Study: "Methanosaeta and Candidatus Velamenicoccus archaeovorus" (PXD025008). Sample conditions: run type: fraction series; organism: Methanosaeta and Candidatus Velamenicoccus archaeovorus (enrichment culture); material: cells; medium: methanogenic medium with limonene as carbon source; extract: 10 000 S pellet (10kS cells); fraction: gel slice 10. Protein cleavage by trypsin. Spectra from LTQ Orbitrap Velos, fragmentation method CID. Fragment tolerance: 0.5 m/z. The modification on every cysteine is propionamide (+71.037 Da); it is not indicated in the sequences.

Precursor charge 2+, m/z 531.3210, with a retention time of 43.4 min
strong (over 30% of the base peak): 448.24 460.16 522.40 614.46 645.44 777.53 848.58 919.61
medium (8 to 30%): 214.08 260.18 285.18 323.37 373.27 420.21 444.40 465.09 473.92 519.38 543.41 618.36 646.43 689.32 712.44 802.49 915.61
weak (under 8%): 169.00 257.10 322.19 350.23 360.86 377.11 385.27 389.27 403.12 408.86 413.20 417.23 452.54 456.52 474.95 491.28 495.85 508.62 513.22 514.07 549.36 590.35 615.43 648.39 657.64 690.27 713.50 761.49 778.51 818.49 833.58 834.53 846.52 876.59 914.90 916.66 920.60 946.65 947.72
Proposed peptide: AAAAYAVALIK
How sure: 0.99
Modified residues: none
Mass error: -0.6 ppm
Matched intensity: 72%
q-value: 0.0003
Peaks accounted for: 260.18 y_2, 373.27 y_3, 444.40 y_4, 543.41 y_5, 614.46 y_6, 777.53 y_7, 389.27 y_7++, 848.58 y_8, 919.61 y_9, 460.16 y_9++, 495.85 y_10++, 214.08 b_3, 285.18 b_4, 448.24 b_5, 519.38 b_6, 618.36 b_7, 689.32 b_8, 802.49 b_9, 915.61 b_10, 257.10 a_4, 491.28 a_6, 590.35 a_7, 522.40 prec-H2O++, 615.43 y_6 13C, 690.27 b_8 13C, 778.51 y_7 13C, 916.66 b_10 13C, 920.60 y_9 13C